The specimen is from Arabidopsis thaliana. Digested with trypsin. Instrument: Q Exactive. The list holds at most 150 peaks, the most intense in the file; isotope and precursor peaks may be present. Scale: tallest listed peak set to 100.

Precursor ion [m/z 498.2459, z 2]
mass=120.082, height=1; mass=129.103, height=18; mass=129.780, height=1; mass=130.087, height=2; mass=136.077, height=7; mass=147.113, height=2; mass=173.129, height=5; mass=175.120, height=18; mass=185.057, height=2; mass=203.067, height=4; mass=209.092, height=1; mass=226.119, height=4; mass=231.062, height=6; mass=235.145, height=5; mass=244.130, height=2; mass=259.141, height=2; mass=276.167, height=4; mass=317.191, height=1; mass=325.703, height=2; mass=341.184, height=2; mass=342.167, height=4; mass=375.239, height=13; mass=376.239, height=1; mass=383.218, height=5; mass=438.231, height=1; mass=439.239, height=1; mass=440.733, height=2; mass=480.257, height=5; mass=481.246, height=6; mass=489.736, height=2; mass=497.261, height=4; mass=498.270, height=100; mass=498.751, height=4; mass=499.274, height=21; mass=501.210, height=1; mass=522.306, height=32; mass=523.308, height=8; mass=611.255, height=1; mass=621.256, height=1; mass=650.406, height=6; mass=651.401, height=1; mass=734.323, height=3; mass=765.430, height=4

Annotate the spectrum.
175.120 [y1], 276.167 [y2], 375.239 [y3], 522.306 [y4], 650.406 [y5], 325.703 [y5++], 765.430 [y6], 383.218 [y6++], 440.733 [y7++], 231.062 [b2], 621.256 [b5], 259.141 [y2-NH3], 317.191 [y5-NH3++], 203.067 [a2], 489.736 [precursor-NH3++], 244.130 [int(DK)], 120.082 [immonium F], 376.239 [y3 M+1], 523.308 [y4 M+1]

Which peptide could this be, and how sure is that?
- DDDKFVTR: 0.99